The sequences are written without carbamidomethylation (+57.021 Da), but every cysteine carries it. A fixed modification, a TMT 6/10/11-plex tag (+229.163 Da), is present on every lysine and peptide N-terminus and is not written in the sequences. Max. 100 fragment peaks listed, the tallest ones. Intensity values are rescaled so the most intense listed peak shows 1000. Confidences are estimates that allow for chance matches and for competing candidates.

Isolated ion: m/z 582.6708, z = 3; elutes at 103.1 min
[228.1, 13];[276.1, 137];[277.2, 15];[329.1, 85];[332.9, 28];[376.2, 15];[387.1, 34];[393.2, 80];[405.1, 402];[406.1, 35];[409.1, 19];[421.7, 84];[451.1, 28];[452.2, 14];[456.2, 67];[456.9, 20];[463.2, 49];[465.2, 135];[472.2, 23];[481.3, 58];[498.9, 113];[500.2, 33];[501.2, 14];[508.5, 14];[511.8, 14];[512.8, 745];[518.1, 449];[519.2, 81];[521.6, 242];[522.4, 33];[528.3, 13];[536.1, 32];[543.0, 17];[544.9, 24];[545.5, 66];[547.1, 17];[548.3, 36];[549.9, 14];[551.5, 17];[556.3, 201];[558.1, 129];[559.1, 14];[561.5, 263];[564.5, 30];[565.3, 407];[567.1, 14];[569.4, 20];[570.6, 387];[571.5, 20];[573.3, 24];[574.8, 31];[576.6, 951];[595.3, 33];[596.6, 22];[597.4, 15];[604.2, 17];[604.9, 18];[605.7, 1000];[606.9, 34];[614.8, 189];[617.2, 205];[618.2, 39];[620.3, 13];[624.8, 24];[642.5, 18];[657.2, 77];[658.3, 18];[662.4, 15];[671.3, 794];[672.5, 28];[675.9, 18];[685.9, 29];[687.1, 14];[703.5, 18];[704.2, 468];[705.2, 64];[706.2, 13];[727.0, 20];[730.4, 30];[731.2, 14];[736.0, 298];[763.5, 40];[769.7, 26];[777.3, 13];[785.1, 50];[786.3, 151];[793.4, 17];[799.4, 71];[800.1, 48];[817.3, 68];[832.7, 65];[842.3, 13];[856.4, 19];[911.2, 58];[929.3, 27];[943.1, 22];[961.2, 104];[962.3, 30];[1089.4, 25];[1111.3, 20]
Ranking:
* LSQVQGSLSVLETR	confident
Monoisotopic mass: 1744.9886 Da; Intensity explained: 77%; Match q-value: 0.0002; Stretches of unproven order: L1-Q3
Peak assignments:
* 276.1 = y2
* 329.1 = b4^2
* 387.1 = y3-18
* 393.2 = b5^2
* 405.1 = y3
* 406.1 = y3 M+1
* 421.7 = b6^2
* 465.2 = b7^2
* 481.3 = y9^2
* 500.2 = y4-18
* 501.2 = y4-18 M+1
* 512.8 = b8-18^2
* 518.1 = y4
* 519.2 = y4 M+1
* 521.6 = b8^2
* 556.3 = b9-18^2
* 558.1 = b3
* 559.1 = b3 M+1
* 565.3 = b9^2
* 576.6 = prec-18^3
* 605.7 = b10-18^2
* 614.8 = b10^2
* 617.2 = y5
* 618.2 = y5 M+1
* 657.2 = b4
* 658.3 = b4 M+1
* 671.3 = b11^2
* 704.2 = y6
* 705.2 = y6 M+1
* 736.0 = b12^2
* 786.3 = b13^2
* 817.3 = y7
* 929.3 = b7
* 961.2 = y9
* 962.3 = y9 M+1
* 1089.4 = y10

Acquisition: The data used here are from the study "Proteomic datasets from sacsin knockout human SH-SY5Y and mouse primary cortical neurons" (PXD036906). Species of origin: Mus musculus. The protease used was trypsin. Precursor fragmentation: CID. Fragment m/z values are accurate only to about 0.5.